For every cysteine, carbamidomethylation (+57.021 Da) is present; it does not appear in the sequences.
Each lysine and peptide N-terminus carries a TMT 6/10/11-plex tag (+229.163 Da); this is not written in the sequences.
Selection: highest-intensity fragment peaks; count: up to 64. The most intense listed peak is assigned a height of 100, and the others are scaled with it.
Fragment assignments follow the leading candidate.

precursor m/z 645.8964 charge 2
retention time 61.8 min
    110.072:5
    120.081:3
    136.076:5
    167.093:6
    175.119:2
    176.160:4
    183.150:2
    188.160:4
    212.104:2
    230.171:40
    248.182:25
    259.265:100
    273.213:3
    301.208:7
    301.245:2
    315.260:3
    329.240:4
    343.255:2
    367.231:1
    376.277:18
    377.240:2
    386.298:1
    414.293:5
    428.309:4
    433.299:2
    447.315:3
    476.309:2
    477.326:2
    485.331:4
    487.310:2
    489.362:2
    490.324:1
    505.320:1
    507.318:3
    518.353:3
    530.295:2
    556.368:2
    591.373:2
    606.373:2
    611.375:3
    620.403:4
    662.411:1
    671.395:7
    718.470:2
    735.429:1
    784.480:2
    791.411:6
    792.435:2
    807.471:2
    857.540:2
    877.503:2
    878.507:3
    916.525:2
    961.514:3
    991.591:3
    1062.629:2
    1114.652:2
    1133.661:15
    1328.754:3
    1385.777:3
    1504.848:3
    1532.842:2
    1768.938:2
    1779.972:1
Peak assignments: 376.277 [y1 +K] | 507.318 [y2 +M] | 620.403 [y3 +L] | 735.429 [y4 +D] | 877.503 [y6 +AA] | 301.208 [b1 +A] | 414.293 [b2 +L] | 485.331 [b3 +A] | 556.368 [b4 +A] | 671.395 [b5 +D] | 784.480 [b6 +L] | 273.213 [a1] | 386.298 [a2] | 230.171 [tag ion]
Top candidate: ALAADLMK, 0.99
Modified residues: only the fixed ones
Chemical formula: C52[13C]8H105N11[15N]2O15S
Calculated mass: 1289.7783 Da
Share of listed intensity explained: 28%

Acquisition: Derived from Bacillus subtilis PY79. Conditions of this sample: strain: PY79; material: mature spores; extract: high pH reversed-phase peptide fraction; fraction: 5. The proteins were cleaved with trypsin. Instrument of acquisition: Orbitrap Fusion.